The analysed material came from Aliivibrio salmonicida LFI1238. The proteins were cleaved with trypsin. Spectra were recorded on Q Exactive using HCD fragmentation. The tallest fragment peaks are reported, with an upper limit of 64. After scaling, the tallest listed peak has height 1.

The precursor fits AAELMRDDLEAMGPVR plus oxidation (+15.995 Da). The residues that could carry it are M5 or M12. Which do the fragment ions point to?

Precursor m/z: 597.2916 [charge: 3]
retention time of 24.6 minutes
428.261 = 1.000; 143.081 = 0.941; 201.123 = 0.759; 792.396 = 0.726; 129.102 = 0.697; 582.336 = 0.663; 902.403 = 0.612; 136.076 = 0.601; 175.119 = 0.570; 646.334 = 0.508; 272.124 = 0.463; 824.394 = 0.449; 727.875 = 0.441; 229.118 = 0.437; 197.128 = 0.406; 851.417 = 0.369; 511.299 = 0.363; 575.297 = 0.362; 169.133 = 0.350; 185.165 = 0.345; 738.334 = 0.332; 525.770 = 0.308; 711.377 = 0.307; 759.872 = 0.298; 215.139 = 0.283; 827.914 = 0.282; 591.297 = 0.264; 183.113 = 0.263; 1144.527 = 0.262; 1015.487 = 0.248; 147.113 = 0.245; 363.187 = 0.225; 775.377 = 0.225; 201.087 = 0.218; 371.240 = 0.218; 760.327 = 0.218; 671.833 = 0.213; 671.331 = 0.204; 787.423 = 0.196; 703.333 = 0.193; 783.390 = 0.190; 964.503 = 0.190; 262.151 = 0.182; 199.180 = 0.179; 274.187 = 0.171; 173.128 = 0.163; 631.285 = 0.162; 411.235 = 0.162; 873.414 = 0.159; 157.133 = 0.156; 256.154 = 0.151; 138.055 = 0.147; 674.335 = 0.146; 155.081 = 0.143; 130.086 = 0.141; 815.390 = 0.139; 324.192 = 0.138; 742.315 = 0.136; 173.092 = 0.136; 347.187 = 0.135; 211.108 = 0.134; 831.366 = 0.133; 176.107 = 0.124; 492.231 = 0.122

The site is M12: AAELMRDDLEAM(+15.99)GPVR. The observation of y5 at 575.297, y6 at 646.334 and b8 at 902.403 is consistent with M12 and inconsistent with M5.

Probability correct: 99%
Peaks accounted for: b2 143.08, y1 175.12, b3 272.12, y2 274.19, y3 371.24, y4-17 411.24, y4 428.26, y5-64 511.30, y5 575.30, y6-64 582.34, y6 646.33, y12-64^2 671.33, y12-64^2 M+1 671.83, y12^2 703.33, y7-64 711.38, y13-64^2 727.88, y13^2 759.87, y7 775.38, y14-64^2 792.40, y14-18^2 815.39, y14^2 824.39, b8 902.40, b9 1015.49, b10 1144.53